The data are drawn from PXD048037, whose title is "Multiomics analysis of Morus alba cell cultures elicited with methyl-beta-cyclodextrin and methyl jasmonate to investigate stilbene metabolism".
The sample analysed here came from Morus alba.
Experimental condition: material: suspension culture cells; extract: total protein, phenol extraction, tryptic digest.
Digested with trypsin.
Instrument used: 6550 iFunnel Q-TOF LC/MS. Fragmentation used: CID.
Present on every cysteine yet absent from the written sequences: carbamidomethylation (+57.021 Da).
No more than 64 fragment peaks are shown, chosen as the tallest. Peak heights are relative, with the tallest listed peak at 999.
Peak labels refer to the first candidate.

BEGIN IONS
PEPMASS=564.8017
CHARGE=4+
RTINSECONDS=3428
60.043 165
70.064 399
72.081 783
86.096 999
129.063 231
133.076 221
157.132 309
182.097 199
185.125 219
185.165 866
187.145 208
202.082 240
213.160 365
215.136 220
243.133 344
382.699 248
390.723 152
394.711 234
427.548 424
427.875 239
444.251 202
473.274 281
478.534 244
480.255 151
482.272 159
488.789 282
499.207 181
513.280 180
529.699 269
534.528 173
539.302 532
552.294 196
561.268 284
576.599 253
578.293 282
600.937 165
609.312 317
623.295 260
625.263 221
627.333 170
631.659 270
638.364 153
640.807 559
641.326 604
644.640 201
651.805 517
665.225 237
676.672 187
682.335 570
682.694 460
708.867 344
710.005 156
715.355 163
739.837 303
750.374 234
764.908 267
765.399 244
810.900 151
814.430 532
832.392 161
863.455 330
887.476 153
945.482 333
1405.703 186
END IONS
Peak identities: 60.043: immonium S | 70.064: immonium P | 72.081: immonium V | 86.096: immonium L/I | 185.165: a2 | 213.160: b2 | 539.302: y5 | 638.364: y6 | 651.805: y12 2+ | 764.908: y14 2+ | 814.430: y15 2+
Peptide: LVSNSQVILPNSENTVGGHLR plus a sodium ion in place of a proton (+21.982 Da), site not determined
How sure: possible